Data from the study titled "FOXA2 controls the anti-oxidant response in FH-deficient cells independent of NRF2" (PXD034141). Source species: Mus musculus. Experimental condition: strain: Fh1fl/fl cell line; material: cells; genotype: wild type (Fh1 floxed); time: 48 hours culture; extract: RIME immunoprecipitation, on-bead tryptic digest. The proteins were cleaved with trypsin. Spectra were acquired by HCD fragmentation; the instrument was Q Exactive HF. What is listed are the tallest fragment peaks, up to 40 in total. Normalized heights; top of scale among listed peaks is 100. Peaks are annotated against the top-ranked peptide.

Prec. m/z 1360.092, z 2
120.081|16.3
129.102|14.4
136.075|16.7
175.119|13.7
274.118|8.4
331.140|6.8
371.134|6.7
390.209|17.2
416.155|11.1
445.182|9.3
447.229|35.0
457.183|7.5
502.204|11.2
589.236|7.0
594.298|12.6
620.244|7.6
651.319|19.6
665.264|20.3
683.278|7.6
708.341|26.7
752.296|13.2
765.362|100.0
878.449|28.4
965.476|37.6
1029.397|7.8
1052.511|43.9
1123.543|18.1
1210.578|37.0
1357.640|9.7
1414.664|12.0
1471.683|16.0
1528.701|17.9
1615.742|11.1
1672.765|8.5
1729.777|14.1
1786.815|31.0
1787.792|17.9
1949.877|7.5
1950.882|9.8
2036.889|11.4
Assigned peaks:
y9	765.362
y12	1052.511
y11	965.476
y14	1210.578
y5	447.229
y22	1786.815
y10	878.449
y8	708.341
b8-18	665.264
y7	651.319
y13	1123.543
y18	1528.701
y4	390.209
imm. Y	136.075
imm. F	120.081
y17	1471.683
y21	1729.777
b9-18	752.296
y6	594.298
y16	1414.664
y24	2036.889
b7-18	502.204
y19	1615.742
y23+i	1950.882
y15	1357.640
b6-18	445.182
y20	1672.765
b12-18	1029.397
b8	683.278
y23	1949.877
Peptide call: GGGGSFGYSYGGGSGGGFSASSLGGGFGGGSR(me) 0.55
Precursor neutral mass: 2718.169 Da